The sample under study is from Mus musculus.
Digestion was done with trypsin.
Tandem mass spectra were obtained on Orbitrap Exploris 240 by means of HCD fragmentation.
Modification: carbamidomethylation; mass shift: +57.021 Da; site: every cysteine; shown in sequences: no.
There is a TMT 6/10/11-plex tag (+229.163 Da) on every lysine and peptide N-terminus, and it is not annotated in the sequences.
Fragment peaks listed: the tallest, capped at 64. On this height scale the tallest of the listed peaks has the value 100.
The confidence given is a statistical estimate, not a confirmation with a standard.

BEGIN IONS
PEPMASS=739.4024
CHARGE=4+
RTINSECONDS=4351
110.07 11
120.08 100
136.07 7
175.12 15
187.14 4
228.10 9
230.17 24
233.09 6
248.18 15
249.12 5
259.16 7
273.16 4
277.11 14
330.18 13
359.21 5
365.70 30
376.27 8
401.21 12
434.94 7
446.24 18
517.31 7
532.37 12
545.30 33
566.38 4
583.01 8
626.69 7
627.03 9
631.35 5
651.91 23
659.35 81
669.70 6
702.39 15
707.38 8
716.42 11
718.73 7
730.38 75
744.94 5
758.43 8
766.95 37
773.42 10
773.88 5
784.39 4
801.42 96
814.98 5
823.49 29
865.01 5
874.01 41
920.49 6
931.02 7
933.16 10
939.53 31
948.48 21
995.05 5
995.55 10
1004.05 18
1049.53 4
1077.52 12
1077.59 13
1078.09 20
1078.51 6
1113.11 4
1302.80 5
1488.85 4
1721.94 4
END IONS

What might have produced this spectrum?
#1 ESVNAAFEMTLTEGNKLEKR	confident

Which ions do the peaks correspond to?
immonium F 120.08 | y1 175.12 | tag ion 230.17 | int. MT 233.09 | int. FE-CO 249.12 | int. FE 277.11 | b1 359.21 | y7^3 434.94 | b2 446.24 | a3 517.31 | y2 532.37 | b3 545.30 | y5^2 566.38 | y11^3 583.01 | y12^3 626.69 | y12^3 13C 627.03 | a4 631.35 | y7^2 651.91 | b4 659.35 | y13^3 669.70 | a5 702.39 | y8^2 716.42 | y14^3 718.73 | b5 730.38 | y9-NH3^2 758.43 | y9^2 766.95 | a6 773.42 | b6-NH3 784.39 | b6 801.42 | y10-NH3^2 814.98 | y10^2 823.49 | y11-H2O^2 865.01 | y11^2 874.01 | a7 920.49 | y12-NH3^2 931.02 | y12^2 939.53 | b7 948.48 | y13-H2O^2 995.05 | y13-NH3^2 995.55 | y13^2 1004.05 | a8 1049.53 | b8 1077.52 | y14^2 1077.59 | y14^2 13C 1078.09 | y15^2 1113.11 | y7 1302.80

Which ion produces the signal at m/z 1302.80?
That peak, m/z 1302.80, is y7: the last 7 residues (GNKLEKR), charge 1+.

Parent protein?
Enoyl-CoA hydratase, mitochondrial (Echs1, Q8BH95), residues 242 to 261.

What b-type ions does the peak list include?
b1, b2, b3, b4, b5, b6, b7 and b8.

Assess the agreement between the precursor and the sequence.
Since the calculated m/z is 739.4111, the error works out to -11.7 ppm.